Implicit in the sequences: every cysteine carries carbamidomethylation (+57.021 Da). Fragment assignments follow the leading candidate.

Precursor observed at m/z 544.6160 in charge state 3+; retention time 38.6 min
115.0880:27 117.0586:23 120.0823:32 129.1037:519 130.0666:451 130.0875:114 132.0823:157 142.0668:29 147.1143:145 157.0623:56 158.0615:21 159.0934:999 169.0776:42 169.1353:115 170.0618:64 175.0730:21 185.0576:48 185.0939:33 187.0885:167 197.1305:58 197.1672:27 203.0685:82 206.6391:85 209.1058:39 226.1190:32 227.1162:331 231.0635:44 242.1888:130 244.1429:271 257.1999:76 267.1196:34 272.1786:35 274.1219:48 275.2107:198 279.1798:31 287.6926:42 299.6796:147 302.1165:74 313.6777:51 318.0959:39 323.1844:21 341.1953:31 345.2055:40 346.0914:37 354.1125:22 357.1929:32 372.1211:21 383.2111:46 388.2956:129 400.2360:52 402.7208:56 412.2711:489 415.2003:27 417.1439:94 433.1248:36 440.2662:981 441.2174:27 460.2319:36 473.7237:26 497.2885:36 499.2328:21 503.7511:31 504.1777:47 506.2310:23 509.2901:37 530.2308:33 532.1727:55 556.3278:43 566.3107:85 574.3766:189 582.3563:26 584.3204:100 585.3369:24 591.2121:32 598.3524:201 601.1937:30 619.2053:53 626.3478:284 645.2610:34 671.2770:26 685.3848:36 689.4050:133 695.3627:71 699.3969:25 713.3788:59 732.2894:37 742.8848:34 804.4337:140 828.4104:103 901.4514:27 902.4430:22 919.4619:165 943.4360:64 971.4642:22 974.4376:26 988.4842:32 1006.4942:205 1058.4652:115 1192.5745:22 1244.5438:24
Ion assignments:
m/z 129.1037: y_1-H2O
m/z 130.0875: y_1-NH3
m/z 147.1143: y_1
m/z 159.0934: imm W
m/z 169.1353: PV-CO internal
m/z 175.0730: SD-CO internal
m/z 185.0576: SD-H2O internal
m/z 197.1305: PV internal
m/z 203.0685: SD internal
m/z 227.1162: b_2-NH3
m/z 231.0635: DD internal
m/z 242.1888: LK internal
m/z 244.1429: b_2
m/z 257.1999: y_2-H2O
m/z 274.1219: WS internal
m/z 275.2107: y_2
m/z 279.1798: y_4-NH3²⁺
m/z 287.6926: y_4²⁺
m/z 302.1165: DW internal
m/z 313.6777: b_5²⁺
m/z 318.0959: SDD internal
m/z 323.1844: b_3-H2O
m/z 341.1953: b_3
m/z 345.2055: y_5²⁺
m/z 346.0914: DDD internal
m/z 357.1929: b_6²⁺
m/z 383.2111: PVW internal
m/z 388.2956: y_3
m/z 402.7208: y_6²⁺
m/z 412.2711: a_4
m/z 415.2003: DWL internal
m/z 417.1439: DDW internal
m/z 433.1248: SDDD internal
m/z 440.2662: b_4
m/z 460.2319: y_7²⁺
m/z 503.7511: y_8²⁺
m/z 504.1777: WSDD internal
m/z 530.2308: DDWL internal
m/z 532.1727: DDDW internal
m/z 574.3766: y_4
m/z 598.3524: a_5
m/z 626.3478: b_5
m/z 685.3848: a_6
m/z 689.4050: y_5
m/z 695.3627: b_6-H2O
m/z 713.3788: b_6
m/z 804.4337: y_6
m/z 828.4104: b_7
m/z 901.4514: y_7-H2O
m/z 902.4430: y_7-NH3
m/z 919.4619: y_7
m/z 943.4360: b_8
m/z 988.4842: y_8-H2O
m/z 1006.4942: y_8
m/z 1058.4652: b_9
m/z 1192.5745: y_9
m/z 1244.5438: b_10
Proposed peptides:
* SRPVWSDDDWLKK (99%)
Matched intensity: 76%; Backbone bonds with an ion: 11 of 12; Neutral mass: 1630.826 Da; Order not fixed by the main ion series: S1-R2

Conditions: Sample from Homo sapiens. The experiment used HCD for fragmentation.